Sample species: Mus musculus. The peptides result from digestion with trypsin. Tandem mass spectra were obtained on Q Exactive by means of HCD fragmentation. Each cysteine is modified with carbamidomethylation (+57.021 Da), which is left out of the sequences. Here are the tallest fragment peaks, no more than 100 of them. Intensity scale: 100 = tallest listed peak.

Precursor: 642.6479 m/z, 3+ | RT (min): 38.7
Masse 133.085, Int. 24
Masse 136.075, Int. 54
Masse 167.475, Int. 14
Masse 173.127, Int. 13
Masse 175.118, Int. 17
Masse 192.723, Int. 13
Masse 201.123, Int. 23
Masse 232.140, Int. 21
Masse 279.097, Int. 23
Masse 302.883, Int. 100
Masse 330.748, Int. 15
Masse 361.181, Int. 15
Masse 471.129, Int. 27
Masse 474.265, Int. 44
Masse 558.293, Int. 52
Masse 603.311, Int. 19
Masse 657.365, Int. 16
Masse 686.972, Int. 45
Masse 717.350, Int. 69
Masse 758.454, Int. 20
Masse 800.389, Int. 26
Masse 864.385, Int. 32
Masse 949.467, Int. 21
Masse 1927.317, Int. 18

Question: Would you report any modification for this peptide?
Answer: Yes, it bears oxidation on M1 and oxidation on M10.

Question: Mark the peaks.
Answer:
717.350 y6
136.075 Imm-Y
558.293 b5
474.265 y4
864.385 y7
800.389 y7-CH4SO
279.097 int(YD)
201.123 int(SL)
232.140 y2
949.467 b8
603.311 y5
175.118 y1
361.181 y3
173.127 int(SL-CO)

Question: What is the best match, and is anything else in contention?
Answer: M(ox)PSLIIYDIM(ox)NELEGR
Conf.: 99%

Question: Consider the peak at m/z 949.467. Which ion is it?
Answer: You are looking at b8 at m/z 949.467, which corresponds to the first 8 residues (MPSLIIYD), charge 1+.